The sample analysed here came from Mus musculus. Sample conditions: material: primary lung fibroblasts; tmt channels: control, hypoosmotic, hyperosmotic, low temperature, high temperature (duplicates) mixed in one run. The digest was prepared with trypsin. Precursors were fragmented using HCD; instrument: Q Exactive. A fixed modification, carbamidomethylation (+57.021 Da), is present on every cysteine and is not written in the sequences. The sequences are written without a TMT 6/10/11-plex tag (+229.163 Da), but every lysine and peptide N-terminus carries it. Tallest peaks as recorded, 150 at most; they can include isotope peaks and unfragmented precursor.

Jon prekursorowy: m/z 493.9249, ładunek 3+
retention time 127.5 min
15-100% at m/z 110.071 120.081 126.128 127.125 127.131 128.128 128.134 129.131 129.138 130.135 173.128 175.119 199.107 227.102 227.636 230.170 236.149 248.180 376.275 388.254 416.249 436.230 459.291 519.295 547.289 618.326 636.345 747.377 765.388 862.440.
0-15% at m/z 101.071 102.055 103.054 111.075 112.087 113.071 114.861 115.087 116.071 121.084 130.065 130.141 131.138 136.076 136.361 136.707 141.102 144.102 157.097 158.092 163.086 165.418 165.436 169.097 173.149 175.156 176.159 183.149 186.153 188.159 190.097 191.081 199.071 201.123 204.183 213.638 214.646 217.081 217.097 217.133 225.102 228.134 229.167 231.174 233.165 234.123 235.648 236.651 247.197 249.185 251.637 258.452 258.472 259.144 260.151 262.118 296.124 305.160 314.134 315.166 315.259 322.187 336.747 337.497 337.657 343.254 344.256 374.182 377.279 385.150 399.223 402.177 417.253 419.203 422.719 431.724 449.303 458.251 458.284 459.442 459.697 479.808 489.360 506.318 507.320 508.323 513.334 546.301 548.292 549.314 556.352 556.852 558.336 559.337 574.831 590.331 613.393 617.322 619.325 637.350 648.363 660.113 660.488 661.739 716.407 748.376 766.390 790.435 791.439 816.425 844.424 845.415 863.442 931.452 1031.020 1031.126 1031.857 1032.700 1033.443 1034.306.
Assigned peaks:
  102.055 imm E
  112.087 imm R-NH3
  120.081 imm F
  121.084 imm F+i
  126.128 reporter
  127.125 reporter
  127.131 reporter
  128.128 reporter
  128.134 reporter
  129.131 reporter
  129.138 reporter
  130.135 reporter
  130.141 reporter
  131.138 reporter
  141.102 AP-CO internal
  158.092 y1-NH3
  169.097 AP internal
  173.128 SI-CO internal
  175.119 y1
  199.071 ES-H2O internal
  199.107 PE-CO internal
  201.123 SI internal
  217.081 ES internal
  227.102 PE internal
  228.134 IN internal
  230.170 whole tag
  231.174 whole tag+i
  234.123 NF-CO internal
  262.118 NF internal
  296.124 PES-H2O internal
  305.160 y2-NH3
  314.134 PES internal
  315.166 SIN internal
  322.187 y2
  388.254 a1
  416.249 b1
  417.253 b1+i
  419.203 y3-NH3
  422.719 y7-H2O^2
  431.724 y7^2
  436.230 y3
  519.295 a2
  547.289 b2
  548.292 b2+i
  549.314 y4
  590.331 a3
  618.326 b3
  619.325 b3+i
  636.345 y5
  637.350 y5+i
  747.377 y6-H2O
  748.376 y6-H2O+i
  765.388 y6
  766.390 y6+i
  816.425 a5
  844.424 b5
  845.415 y7-NH3
  862.440 y7
  863.442 y7+i
  931.452 b6
Proposed sequence: WMAPESINFR
Match confidence: very high
Modifications: only the fixed ones
Precursor mass error: -1.0 ppm
Bond coverage: 9 of 9
Protein: Focal adhesion kinase 1 (Ptk2, P34152)
Protein positions: 588-597